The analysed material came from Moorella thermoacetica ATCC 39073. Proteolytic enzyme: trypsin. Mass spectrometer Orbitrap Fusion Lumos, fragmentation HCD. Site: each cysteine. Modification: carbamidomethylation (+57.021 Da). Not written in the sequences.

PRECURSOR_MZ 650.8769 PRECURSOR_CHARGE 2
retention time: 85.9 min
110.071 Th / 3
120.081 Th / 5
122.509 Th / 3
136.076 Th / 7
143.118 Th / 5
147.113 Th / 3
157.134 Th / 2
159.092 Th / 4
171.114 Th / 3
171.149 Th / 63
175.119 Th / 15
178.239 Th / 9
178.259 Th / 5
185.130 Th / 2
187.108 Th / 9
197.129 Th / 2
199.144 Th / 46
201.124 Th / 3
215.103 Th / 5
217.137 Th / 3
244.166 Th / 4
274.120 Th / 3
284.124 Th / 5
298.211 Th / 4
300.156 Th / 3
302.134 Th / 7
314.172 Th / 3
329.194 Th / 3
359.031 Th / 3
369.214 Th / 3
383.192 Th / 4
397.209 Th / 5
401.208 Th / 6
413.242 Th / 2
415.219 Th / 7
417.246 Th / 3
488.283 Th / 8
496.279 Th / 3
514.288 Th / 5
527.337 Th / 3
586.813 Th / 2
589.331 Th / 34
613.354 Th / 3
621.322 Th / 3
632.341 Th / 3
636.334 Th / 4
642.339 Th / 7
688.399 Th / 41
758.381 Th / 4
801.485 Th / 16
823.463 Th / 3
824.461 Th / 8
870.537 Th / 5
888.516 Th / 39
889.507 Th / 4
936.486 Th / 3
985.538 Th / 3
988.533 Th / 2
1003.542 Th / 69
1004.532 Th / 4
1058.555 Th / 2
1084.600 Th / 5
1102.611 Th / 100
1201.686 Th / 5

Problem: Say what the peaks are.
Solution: 175.12 = y1 +R, 417.25 = y3 +LE, 488.28 = y4 +A, 589.33 = y5 +T, 688.40 = y6 +V, 801.49 = y7 +L, 888.52 = y8 +S, 1003.54 = y9 +D, 1102.61 = y10 +V, 1201.69 = y11 +V, 199.14 = b2 +VV, 298.21 = b3 +V, 413.24 = b4 +D, 613.35 = b6 +SL, 985.54 = y9-H2O, 1084.60 = y10-H2O, 171.15 = a2, 157.13 = internal-AL-CO, 185.13 = internal-AL, 187.11 = internal-VD-CO, 201.12 = internal-SL, 215.10 = internal-VD, 284.12 = internal-VDS-H2O, 302.13 = internal-VDS, 314.17 = internal-VVD, 415.22 = internal-VDSL

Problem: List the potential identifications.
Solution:
1. VVVDSLVTALER | very high, 99%